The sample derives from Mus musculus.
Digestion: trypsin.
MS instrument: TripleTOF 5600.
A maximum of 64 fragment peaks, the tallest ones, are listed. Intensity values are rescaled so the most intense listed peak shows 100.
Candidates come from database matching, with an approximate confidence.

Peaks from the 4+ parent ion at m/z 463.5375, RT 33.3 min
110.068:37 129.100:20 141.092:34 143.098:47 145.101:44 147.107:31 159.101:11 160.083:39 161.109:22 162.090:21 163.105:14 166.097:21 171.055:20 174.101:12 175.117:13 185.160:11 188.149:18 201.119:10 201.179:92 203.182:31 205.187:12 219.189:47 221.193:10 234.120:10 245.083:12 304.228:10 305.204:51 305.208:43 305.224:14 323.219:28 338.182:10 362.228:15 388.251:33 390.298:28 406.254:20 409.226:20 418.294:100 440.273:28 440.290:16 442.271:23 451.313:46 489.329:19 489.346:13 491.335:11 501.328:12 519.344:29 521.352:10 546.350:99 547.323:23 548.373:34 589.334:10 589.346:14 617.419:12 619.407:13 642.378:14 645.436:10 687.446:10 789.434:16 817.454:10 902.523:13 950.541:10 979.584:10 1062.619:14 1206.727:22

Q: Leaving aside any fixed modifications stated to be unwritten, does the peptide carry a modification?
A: Yes - an iTRAQ 8-plex tag on the N-terminus and an iTRAQ 8-plex tag on K11.

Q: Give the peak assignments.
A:
  451.31 y1+ +K[+304.2054]
  548.37 y2+ +P
  979.58 y5+ +FQR
  547.32 y6++ +N
  1206.73 y7+ +I
  418.29 b1+ +[+304.2054]-L
  489.33 b2+ +A
  546.35 b3+ +G
  645.44 b4+ +V
  687.45 y3-NH3+
  390.30 a1+
  305.21 whole tag

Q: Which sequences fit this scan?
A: [+304.2054]-LAGVINFQRPK[+304.2054] [99%]

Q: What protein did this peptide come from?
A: 26S proteasome non-ATPase regulatory subunit 12 (Psmd12, Q9D8W5), residues 409 to 419.